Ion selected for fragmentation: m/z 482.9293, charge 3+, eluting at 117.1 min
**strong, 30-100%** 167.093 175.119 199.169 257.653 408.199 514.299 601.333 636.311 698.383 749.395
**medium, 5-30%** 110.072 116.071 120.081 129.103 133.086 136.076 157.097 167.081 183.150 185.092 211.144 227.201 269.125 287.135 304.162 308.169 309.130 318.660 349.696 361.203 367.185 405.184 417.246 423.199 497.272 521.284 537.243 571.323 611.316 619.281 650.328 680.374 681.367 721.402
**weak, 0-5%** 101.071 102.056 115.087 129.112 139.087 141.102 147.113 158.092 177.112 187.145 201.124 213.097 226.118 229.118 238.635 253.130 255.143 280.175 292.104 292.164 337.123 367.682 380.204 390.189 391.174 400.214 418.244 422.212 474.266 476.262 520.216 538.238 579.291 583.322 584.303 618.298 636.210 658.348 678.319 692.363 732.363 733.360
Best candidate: [Carbamidomethyl]-VNHIDLPSPIER
Assignment confidence: 75%
Alternatives: VNH[Carbamidomethyl]IDLPSPIER 10%
Too few site-determining ions to place the modification firmly.
Peak labels (best match): 175.119: y1 +R | 304.162: y2 +E | 417.246: y3 +I | 514.299: y4 +P | 257.653: y4++ | 601.333: y5 +S | 698.383: y6 +P | 349.696: y6++ | 157.097: b1 +[Carbamidomethyl]-V | 408.199: b3 +NH | 521.284: b4 +I | 636.311: b5 +D | 318.660: b5++ | 749.395: b6 +L | 158.092: y1-NH3 | 287.135: y2-NH3 | 497.272: y4-NH3 | 583.322: y5-H2O | 584.303: y5-NH3 | 292.164: y5-H2O++ | 680.374: y6-H2O | 253.130: b2-H2O | 390.189: b3-H2O | 391.174: b3-NH3 | 618.298: b5-H2O | 619.281: b5-NH3 | 732.363: b6-NH3 | 129.103: a1 | 380.204: a3 | 721.402: a6 | 167.081: internal PS-H2O | 183.150: internal LP-CO | 185.092: internal PS | 201.124: internal ID-CO | 211.144: internal LP | 229.118: internal ID | 102.056: immonium E | 110.072: immonium H

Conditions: Sample from Canis lupus familiaris. Sample details: material: serum; extract: SCX elution 100 mM NH4HCO3. The digesting enzyme was trypsin. Measurements were performed with Q Exactive as the instrument.